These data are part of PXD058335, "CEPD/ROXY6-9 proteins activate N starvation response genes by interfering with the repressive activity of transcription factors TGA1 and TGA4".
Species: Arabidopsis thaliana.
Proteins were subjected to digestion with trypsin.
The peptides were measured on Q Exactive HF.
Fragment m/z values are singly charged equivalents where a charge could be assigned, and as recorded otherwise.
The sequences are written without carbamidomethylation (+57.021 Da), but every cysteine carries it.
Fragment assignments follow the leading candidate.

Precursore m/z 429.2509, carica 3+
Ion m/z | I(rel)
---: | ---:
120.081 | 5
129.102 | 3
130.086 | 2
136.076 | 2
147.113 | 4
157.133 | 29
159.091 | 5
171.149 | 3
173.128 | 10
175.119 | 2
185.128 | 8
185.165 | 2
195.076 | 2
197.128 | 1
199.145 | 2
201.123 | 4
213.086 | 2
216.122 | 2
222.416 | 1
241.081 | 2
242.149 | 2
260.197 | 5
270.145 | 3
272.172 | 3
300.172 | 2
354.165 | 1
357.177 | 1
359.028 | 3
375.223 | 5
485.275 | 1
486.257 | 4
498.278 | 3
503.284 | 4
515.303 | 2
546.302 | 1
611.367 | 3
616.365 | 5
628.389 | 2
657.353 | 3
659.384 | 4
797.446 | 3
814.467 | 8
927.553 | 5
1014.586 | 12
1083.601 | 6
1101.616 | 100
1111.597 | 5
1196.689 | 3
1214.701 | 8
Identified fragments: 157.13 = a(2), 159.09 = imm. W, 173.13 = internal LS-CO, 175.12 = y(1), 185.13 = b(2), 201.12 = internal LS, 272.17 = y(2), 300.17 = internal LW, 498.28 = y(4)-NH3, 515.30 = y(4), 611.37 = y(5)-NH3, 628.39 = y(5), 797.45 = y(6)-NH3, 814.47 = y(6), 927.55 = y(7), 1083.60 = y(9)-H2O, 1101.62 = y(9), 1196.69 = y(10)-H2O, 1214.70 = y(10)
Assignment: ALSSLWLSRPR
Certainty: very strong
Error: +0.5 ppm
Intensity explained: 69%
Bonds covered: 8 of 10